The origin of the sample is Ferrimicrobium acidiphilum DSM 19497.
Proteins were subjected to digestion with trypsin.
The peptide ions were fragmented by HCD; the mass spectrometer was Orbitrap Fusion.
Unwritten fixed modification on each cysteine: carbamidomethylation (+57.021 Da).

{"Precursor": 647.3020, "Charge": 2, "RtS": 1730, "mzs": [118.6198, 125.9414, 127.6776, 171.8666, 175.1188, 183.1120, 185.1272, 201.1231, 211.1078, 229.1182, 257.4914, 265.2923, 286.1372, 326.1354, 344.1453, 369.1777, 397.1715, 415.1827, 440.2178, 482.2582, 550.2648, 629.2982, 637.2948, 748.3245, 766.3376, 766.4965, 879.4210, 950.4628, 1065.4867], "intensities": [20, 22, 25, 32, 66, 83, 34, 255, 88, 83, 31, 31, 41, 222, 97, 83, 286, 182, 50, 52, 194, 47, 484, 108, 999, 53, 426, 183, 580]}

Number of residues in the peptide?
Residues: 11.

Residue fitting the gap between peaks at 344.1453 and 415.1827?
The spacing of 71.0374 matches alanine (A), whose residue mass is 71.0371.

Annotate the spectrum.
175.1188 -> y1 +R, 550.2648 -> y4 +PYD, 637.2948 -> y5 +S, 766.3376 -> y6 +E, 879.4210 -> y7 +I, 440.2178 -> y7²⁺, 950.4628 -> y8 +A, 1065.4867 -> y9 +D, 229.1182 -> b2 +EV, 344.1453 -> b3 +D, 415.1827 -> b4 +A, 748.3245 -> y6-H2O, 211.1078 -> b2-H2O, 326.1354 -> b3-H2O, 397.1715 -> b4-H2O, 201.1231 -> a2, 185.1272 -> AI internal

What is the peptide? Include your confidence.
* EVDAIESPYDR (0.99)

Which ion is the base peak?
m/z 766.3376 is labelled y6, which refers to the last 6 residues (ESPYDR), charge 1+.

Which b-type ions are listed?
b2, b3 and b4.

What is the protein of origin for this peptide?
Transcription termination/antitermination protein NusG (nusG, A0A0D8FWQ0), residues 68 to 78.

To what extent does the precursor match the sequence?
The expected m/z is 647.3015, making the error +0.8 ppm.